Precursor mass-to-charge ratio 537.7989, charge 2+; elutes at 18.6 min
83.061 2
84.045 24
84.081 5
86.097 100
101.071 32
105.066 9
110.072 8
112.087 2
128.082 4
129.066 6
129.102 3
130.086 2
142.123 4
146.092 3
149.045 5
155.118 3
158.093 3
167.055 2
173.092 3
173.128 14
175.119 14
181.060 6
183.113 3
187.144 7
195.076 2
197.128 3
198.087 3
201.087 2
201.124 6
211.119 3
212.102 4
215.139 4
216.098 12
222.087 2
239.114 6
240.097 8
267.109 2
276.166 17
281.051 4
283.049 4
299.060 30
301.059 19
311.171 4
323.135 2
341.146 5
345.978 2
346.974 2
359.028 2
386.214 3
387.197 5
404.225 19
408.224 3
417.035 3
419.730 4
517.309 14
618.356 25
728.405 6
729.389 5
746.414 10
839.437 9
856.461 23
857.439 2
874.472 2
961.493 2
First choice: ISQQTLQTR, 0.99
PTMs: none; Monoisotopic mass: 1073.5829 Da; Precursor error: +0.3 ppm; Matched intensity: 66%; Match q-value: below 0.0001; Source protein: cysteine desulfurase (BG04_1610, A0A0B6AVR7); Taxon: Priestia megaterium; Order not fixed by the main ion series: I1-S2
Peak labels: 86.097 (Imm-L/I), 101.071 (Imm-Q), 618.356 (y5), 84.045 (Imm-Q-NH3), 856.461 (y7-H2O), 404.225 (y3), 276.166 (y2), 517.309 (y4), 173.128 (a2), 175.119 (y1), 216.098 (int(SQ)), 746.414 (y6), 187.144 (int(TL-CO)), 728.405 (y6-H2O), 201.124 (b2), 729.389 (y6-NH3), 387.197 (y3-NH3), 215.139 (int(TL)), 311.171 (b3-H2O), 197.128 (int(TL-H2O)), 386.214 (y3-H2O), 158.093 (y1-NH3), 198.087 (int(SQ-H2O)), 183.113 (b2-H2O), 874.472 (y7), 857.439 (y7-NH3), 112.087 (Imm-R-NH3)

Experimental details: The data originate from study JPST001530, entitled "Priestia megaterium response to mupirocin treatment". The material is from Priestia megaterium NBRC 15308 = ATCC 14581. Recorded for this sample: strain: NBRC 15308 (ATCC 14581). Digestion: trypsin. Mass spectrometer: Q Exactive.